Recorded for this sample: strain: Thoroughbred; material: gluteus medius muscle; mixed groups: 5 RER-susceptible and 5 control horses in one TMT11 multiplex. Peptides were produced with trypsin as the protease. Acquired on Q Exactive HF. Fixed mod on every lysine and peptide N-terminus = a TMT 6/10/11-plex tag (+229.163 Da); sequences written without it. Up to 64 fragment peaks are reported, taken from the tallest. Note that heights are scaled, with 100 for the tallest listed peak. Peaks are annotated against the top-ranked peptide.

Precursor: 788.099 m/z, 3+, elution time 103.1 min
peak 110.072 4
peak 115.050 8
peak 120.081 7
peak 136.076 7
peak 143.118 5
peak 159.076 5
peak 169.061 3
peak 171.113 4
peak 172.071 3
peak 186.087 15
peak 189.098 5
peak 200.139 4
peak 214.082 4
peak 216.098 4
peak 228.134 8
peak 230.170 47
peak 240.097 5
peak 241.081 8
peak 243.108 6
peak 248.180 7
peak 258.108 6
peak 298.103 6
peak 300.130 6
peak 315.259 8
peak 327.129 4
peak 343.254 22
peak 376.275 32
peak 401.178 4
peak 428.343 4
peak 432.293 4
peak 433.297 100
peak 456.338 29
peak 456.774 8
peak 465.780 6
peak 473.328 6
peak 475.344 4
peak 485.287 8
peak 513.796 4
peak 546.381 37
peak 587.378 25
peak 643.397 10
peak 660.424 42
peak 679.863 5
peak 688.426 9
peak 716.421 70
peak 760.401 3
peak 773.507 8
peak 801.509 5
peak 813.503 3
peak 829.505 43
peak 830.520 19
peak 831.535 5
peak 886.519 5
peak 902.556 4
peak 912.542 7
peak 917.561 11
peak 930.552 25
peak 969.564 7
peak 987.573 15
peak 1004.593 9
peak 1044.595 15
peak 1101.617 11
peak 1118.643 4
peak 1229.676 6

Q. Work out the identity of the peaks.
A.
y1: 376.275
y2: 433.297
y3: 546.381
y4: 660.424
y5: 773.507
y7: 917.561
y8: 1004.593
b1: 343.254
b2: 456.338
b3: 587.378
b4: 716.421
b5: 829.505
b6: 930.552
b7: 987.573
b8: 1044.595
b9: 1101.617
b10: 1229.676
y4-17: 643.397
y6-17: 813.503
y12-17^2: 679.863
b6-18: 912.542
b7-18: 969.564
a1: 315.259
a2: 428.343
a4: 688.426
a5: 801.509
a6: 902.556
internal GG: 115.050
internal GL-28: 143.118
internal TG: 159.076
internal GL: 171.113
internal GGG: 172.071
internal GQ: 186.087
internal LN-28: 200.139
internal TGG: 216.098
internal LN: 228.134
internal QE-18: 240.097
internal GGQ: 243.108
internal QE: 258.108
internal GGGQ: 300.130
cleaved tag: 230.170

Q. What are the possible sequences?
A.
* LIMELTGGGQESSGLNLGK (99%)

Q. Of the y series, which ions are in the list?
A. y1, y2, y3, y4, y5, y7 and y8.

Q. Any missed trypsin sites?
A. Zero.